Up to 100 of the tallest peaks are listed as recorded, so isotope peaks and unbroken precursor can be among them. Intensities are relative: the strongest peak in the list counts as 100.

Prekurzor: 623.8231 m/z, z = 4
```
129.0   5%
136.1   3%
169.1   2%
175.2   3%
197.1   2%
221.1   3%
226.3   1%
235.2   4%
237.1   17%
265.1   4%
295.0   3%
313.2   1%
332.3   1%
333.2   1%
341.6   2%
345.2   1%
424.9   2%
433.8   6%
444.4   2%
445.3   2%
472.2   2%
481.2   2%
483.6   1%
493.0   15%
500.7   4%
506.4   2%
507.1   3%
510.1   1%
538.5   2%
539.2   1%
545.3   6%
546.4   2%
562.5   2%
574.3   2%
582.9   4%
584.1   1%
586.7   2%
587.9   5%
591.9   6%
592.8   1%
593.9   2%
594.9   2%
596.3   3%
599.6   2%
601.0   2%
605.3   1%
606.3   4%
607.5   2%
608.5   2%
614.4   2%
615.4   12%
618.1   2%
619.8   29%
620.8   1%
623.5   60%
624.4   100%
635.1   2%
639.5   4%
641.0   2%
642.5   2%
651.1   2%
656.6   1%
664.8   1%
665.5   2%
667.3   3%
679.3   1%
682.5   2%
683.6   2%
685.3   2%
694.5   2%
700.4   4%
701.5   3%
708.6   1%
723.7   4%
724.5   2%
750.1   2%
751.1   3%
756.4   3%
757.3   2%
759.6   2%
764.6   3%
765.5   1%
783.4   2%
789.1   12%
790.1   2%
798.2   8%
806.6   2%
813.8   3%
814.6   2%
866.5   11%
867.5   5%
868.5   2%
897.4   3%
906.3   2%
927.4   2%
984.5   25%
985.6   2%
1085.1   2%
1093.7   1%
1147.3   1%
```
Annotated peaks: 175.2 y1; 345.2 y3; 444.4 y4; 545.3 y5; 682.5 y6; 866.5 y8; 433.8 y8^2; 1093.7 y10; 582.9 y11^2; 639.5 y12^2; 759.6 y14^2; 587.9 y16^3; 723.7 y19^3; 789.1 y21^3; 226.3 b2; 664.8 b11^2; 700.4 b12^2; 764.6 b13^2; 813.8 b14^2; 906.3 b16^2; 136.1 immonium Y; 546.4 y5 13C; 867.5 y8 13C
Rank 1: KPVDEYKDCHLAQVPSHTVVAR
Confidence in the match: 0.99
Modifications: none
Elemental formula: C109H174N32O33S
Theoretical neutral mass: 2491.2642 Da
Matched intensity: 18%
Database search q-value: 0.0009
Species: Homo sapiens
Order taken from the database: D4-Y6, K7-D8, C9-H10, P15-S16, V20-A21

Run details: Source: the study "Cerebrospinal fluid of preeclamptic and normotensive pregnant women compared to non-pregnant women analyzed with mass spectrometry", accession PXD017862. In terms of species, the sample is from Homo sapiens. Conditions of this sample: material: cerebrospinal fluid. Digestion protease: trypsin. The mass spectrometer used was Orbitrap Fusion Lumos, with HCD as the fragmentation method. Expect fragment mass errors of up to 0.5 m/z.